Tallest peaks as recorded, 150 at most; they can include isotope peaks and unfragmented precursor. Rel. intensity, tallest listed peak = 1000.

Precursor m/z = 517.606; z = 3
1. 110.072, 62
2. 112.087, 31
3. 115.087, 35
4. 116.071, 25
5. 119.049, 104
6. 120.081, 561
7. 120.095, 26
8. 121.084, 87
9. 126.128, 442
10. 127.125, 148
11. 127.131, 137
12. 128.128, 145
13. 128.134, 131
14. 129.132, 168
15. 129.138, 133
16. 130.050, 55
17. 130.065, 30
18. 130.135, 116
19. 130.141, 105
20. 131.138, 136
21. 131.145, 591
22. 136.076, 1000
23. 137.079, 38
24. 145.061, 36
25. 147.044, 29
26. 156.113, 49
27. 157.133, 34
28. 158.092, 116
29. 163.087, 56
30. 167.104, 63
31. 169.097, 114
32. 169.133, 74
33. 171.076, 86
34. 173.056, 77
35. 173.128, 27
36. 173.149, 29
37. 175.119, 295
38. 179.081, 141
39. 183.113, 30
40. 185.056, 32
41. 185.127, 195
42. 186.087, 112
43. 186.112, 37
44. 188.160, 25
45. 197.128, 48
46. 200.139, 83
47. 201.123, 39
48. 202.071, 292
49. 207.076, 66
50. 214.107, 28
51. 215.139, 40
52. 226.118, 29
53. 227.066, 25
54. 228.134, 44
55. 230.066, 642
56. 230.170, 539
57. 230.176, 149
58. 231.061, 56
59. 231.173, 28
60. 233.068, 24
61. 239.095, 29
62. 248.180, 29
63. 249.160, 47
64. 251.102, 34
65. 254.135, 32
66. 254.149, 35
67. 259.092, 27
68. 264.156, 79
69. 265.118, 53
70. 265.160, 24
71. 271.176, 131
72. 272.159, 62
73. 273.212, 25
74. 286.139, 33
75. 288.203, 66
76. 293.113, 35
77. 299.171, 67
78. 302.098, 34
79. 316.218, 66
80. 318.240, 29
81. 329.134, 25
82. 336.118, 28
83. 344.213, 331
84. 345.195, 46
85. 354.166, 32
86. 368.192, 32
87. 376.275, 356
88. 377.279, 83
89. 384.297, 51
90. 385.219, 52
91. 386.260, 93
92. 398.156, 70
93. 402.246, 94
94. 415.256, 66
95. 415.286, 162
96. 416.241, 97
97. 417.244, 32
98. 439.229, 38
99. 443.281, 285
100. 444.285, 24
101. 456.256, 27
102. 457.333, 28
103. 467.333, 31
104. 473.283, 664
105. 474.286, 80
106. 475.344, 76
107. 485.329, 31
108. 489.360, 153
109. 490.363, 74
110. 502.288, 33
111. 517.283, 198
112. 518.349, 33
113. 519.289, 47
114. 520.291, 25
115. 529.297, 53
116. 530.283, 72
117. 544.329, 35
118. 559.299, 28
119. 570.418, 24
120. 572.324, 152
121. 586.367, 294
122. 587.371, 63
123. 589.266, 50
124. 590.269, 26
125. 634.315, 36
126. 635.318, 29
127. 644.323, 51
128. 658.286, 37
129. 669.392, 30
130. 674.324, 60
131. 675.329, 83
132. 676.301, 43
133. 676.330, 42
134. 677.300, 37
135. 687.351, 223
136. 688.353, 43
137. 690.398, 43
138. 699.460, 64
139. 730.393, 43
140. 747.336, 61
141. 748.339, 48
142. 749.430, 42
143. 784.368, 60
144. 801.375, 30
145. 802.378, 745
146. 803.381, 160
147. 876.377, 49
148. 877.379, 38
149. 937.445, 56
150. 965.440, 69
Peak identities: 175.119 y1; 288.203 y2; 402.246 y3; 473.283 y4; 586.367 y5; 749.430 y6; 344.213 b1; 443.281 b2; 572.324 b3; 687.351 b4; 802.378 b5; 965.440 b6; 158.092 y1-NH3; 271.176 y2-NH3; 385.219 y3-NH3; 456.256 y4-NH3; 784.368 b5-H2O; 316.218 a1; 415.286 a2; 544.329 a3; 937.445 a6; 157.133 int IA-CO; 185.127 int IA; 186.087 int AN; 200.139 int NL-CO; 228.134 int NL; 231.061 int DD; 299.171 int IAN; 112.087 imm. R-NH3; 136.076 imm. Y; 230.170 whole tag; 126.128 tag reporter; 127.125 tag reporter; 127.131 tag reporter; 128.128 tag reporter; 128.134 tag reporter; 129.132 tag reporter; 129.138 tag reporter; 130.135 tag reporter; 130.141 tag reporter; 131.138 tag reporter; 131.145 tag reporter; 137.079 imm. Y iso1; 231.173 whole tag iso1; 444.285 b2 iso1; 474.286 y4 iso1; 587.371 y5 iso1; 688.353 b4 iso1; 803.381 b5 iso1
Proposed sequence: (+229.16)-NVEDDYIANLR, confident, 99%
Modified residues: a TMT 6/10/11-plex tag on the N-terminus
Explained intensity: 57%
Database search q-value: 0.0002
Protein match: DnaJ homolog subfamily B member 12 (DNAJB12, Q9NXW2)
Position in protein: 316-326
Protein's organism: Homo sapiens
Precursor neutral mass: 1549.796 Da
Probable second peptide in the scan: (+229.16)-DEDSAEALLK(+229.16), 3+, precursor 516.96. Ions: 376.275 y1; 489.360 y2; 589.266 b3; 676.301 b4; 747.336 b5; 876.377 b6

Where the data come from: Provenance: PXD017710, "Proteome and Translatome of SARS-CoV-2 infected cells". The specimen is from Homo sapiens. Sample conditions: run type: fraction series; material: cells; fraction: 1. The enzyme used for digestion was trypsin. The peptide ions were fragmented by HCD; the mass spectrometer was Q Exactive HF.